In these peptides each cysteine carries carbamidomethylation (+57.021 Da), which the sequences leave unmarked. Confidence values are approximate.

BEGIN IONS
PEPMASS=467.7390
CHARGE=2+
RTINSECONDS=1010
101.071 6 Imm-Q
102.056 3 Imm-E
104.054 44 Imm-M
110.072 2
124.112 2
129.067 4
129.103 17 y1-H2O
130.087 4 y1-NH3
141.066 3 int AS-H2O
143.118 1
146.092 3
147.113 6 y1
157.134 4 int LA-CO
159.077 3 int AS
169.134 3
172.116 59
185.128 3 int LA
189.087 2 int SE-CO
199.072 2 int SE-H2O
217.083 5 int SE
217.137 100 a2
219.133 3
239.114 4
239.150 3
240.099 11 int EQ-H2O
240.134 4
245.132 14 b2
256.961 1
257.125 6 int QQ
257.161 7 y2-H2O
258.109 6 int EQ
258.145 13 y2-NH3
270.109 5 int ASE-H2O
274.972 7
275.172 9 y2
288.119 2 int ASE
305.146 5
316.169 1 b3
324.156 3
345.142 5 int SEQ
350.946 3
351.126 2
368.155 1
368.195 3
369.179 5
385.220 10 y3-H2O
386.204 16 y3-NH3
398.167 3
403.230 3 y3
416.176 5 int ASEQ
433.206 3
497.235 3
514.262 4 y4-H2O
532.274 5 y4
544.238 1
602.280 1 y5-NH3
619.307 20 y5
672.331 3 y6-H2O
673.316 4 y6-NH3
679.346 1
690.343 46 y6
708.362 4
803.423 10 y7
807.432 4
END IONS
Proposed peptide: MLASEQQK
Assignment confidence: firm, 99%
Theoretical neutral mass: 933.4590 Da
Precursor error: +4.8 ppm
Explained intensity: 75%
Bond coverage: 7 of 7
Measured neutral mass: 933.463 Da

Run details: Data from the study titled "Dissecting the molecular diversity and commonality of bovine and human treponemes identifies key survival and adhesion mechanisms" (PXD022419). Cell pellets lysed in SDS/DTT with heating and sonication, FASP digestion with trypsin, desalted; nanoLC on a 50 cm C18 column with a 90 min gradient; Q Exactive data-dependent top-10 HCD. Conditions of this sample: material: cell pellet. The protein sample was treated with trypsin for digestion. Spectra from Q Exactive.